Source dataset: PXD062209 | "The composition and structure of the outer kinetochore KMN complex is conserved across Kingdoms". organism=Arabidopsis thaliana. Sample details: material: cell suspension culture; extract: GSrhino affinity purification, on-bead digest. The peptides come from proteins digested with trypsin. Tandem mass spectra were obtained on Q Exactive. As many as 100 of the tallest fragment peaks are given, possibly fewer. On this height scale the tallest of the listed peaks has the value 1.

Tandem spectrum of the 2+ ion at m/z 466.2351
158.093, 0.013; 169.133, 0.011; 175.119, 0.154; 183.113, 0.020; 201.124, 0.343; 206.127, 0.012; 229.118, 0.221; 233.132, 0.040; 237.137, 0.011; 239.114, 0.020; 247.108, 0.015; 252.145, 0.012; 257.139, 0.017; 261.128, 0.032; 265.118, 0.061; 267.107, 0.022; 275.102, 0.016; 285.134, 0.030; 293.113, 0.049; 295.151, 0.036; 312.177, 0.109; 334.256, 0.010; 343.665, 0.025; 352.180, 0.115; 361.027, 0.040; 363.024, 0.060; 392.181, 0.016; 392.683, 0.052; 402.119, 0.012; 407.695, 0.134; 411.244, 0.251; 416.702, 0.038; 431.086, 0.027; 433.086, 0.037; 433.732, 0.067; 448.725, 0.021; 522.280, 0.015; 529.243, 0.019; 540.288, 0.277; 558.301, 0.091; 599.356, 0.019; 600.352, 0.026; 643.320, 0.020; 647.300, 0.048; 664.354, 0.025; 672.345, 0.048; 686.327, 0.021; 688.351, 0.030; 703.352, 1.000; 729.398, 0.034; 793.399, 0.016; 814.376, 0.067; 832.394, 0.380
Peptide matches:
  VEYEVHR: 0.99
Modifications: none | Elemental formula: C41H62N12O13 | Mass error: -0.3 ppm | Intensity explained: 79% | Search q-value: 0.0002 | Source protein: AP-2 complex subunit sigma (AP17, Q84WL9) | Taxon: Arabidopsis thaliana | Precursor neutral mass: 930.456 Da | Residues whose order the peaks leave open: none
Fragment ions: {"703.35": "y5+", "832.39": "y6+", "201.12": "a2+", "540.29": "y4+", "411.24": "y3+", "229.12": "b2+", "175.12": "y1+", "407.70": "y6-H2O++", "352.18": "y5++", "312.18": "y2+", "814.38": "y6-H2O+", "265.12": "int EY-CO", "293.11": "int EY", "416.70": "y6++", "295.15": "y2-NH3+", "343.67": "y5-NH3++", "686.33": "y5-NH3+", "529.24": "int YEVH", "392.18": "b3+", "275.10": "int EY-H2O", "522.28": "y4-H2O+", "158.09": "y1-NH3+", "237.14": "int VH"}